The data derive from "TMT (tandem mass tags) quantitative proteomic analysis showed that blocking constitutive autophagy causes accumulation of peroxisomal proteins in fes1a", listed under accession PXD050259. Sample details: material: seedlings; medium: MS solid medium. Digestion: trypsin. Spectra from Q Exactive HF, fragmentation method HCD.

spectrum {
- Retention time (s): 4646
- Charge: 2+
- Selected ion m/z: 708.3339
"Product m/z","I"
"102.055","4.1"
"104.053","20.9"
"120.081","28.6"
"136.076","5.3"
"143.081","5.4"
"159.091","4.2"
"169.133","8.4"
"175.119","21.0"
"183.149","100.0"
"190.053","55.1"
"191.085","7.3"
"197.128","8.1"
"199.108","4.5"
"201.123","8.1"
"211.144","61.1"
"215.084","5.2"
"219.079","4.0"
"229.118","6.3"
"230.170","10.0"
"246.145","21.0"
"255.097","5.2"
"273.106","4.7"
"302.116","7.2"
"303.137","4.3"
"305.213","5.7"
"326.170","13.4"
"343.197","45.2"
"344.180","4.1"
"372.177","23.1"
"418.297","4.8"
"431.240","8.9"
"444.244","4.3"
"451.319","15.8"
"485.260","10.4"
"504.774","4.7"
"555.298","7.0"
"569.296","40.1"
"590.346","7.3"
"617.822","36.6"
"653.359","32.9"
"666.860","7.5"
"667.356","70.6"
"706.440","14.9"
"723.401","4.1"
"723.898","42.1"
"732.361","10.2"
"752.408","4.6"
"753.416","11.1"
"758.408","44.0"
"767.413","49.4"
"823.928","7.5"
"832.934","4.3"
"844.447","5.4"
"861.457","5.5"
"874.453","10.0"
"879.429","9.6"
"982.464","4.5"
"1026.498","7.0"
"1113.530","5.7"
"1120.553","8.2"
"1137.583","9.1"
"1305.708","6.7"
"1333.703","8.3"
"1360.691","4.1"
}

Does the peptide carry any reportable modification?
Yes: acetylation on the N-terminus and oxidation on M1.

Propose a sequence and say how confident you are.
(+42.01)-M(+15.99)LSFFSNQIDR - confident, 99%

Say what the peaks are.
y(1) 175.119, y(6) 732.361, y(7) 879.429, y(8) 1026.498, y(9) 1113.530, b(1) 190.053, b(2) 303.137, b(3)-CH4SO 326.170, imm M 104.053, imm F 120.081

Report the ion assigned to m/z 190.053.
m/z 190.053 is b(1): the first residue (M), charge 1+.

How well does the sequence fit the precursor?
The calculated m/z equals 708.3348; accordingly, the error equals -1.3 ppm.

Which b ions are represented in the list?
b1 and b2.

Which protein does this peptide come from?
AT4g34920/F11I11_160 (T11I11.160, Q9SW43), residues 1 to 11; number of other genes with the same peptide: 2.